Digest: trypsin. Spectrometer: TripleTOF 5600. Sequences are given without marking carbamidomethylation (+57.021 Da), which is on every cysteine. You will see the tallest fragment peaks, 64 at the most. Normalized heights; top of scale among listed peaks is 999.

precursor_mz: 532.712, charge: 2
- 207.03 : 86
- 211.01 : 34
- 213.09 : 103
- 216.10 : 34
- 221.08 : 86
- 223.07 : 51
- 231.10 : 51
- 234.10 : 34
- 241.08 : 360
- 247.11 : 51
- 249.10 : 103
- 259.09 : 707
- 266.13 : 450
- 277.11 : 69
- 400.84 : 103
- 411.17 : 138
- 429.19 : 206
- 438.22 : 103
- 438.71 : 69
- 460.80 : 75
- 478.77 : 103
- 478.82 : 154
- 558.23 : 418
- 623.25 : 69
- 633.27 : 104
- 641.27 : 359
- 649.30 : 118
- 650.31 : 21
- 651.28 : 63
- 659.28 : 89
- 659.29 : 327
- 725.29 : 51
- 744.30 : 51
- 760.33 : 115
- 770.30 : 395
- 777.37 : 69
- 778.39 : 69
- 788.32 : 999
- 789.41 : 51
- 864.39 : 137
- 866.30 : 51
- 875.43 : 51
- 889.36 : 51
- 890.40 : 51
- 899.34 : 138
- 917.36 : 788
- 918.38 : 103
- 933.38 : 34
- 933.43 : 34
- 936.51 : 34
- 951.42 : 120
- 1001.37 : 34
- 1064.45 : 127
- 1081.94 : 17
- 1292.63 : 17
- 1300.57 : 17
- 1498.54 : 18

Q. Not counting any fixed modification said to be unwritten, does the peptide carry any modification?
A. No, none.

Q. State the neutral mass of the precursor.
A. Subtract 1.00728 from the m/z and multiply the result by 2: 1063.409 Da.

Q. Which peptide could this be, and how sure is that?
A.
1. HQYETEEE, 0.99

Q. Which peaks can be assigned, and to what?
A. b2 = 266.13 | b3 = 429.19 | b4 = 558.23 | b5 = 659.28 | b6 = 788.32 | b7 = 917.36 | y2-18 = 259.09 | b2-17 = 249.10 | b3-18 = 411.17 | b5-18 = 641.27 | b6-18 = 770.30 | b7-18 = 899.34 | a6 = 760.33 | a7 = 889.36

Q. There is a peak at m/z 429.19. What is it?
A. The ion b3 gives the peak at m/z 429.19; it corresponds to the first 3 residues (HQY), charge 1+.

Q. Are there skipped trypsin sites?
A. No.